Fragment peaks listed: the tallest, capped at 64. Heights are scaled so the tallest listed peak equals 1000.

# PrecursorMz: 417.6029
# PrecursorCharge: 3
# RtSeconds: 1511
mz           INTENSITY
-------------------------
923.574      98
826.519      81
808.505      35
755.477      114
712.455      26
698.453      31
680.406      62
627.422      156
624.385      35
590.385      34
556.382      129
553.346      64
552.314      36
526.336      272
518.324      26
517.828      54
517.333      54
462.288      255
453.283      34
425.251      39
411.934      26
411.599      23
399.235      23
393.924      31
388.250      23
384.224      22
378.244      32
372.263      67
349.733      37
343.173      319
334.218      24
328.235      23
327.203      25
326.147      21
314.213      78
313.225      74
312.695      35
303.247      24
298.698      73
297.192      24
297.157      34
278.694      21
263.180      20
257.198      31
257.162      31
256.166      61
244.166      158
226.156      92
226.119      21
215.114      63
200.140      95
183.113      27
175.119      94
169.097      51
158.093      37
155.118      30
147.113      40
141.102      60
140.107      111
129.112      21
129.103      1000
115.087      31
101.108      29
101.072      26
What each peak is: 101.11 (immonium K); 129.10 (y1-H2O); 141.10 (PA-CO internal); 147.11 (y1); 169.10 (PA internal); 183.11 (b2-NH3); 200.14 (b2); 226.12 (PAG internal); 226.16 (y2-H2O); 244.17 (y2); 256.17 (AK(prop) internal); 257.20 (KK internal); 278.69 (y4++); 297.16 (PAGA internal); 297.19 (KPA internal); 312.70 (b7++); 313.23 (K(prop)K internal); 314.21 (y5++); 327.20 (AAK(prop) internal); 328.24 (b3); 349.73 (y6++); 372.26 (y3); 378.24 (y7++); 384.22 (GAAK(prop) internal); 393.92 (y11+++); 411.60 (precursor-H2O+++); 411.93 (precursor-NH3+++); 462.29 (y9++); 517.83 (y10-NH3++); 526.34 (y10++); 552.31 (PAGAAK(prop) internal); 553.35 (b6); 556.38 (y4); 590.39 (y11++); 624.39 (b7); 627.42 (y5); 698.45 (y6); 755.48 (y7); 826.52 (y8); 923.57 (y9)
Proposed sequence: AKKPAGAAK(prop)KPK (confidence 85%)
Modifications: propionylation on K9; Theoretical neutral mass: 1249.7870 Da; Cleavages seen: 11 of 11; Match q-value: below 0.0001; From protein: Histone H1.4 (H1-4, P10412); Residues: 128-139; Taxon: Homo sapiens; Measured neutral mass: 1249.787 Da; Order taken from the database: none

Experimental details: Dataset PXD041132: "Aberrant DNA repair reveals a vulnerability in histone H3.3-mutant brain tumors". The sample under study is from Homo sapiens. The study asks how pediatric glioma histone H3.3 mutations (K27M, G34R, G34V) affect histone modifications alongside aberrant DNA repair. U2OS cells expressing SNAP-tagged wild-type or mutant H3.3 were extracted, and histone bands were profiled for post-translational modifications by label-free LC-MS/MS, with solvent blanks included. The sample: strain: U2OS; material: cells (histone gel bands from total extract). Digestion was done with trypsin. Instrument used: Q Exactive HF. Fragmentation used: HCD.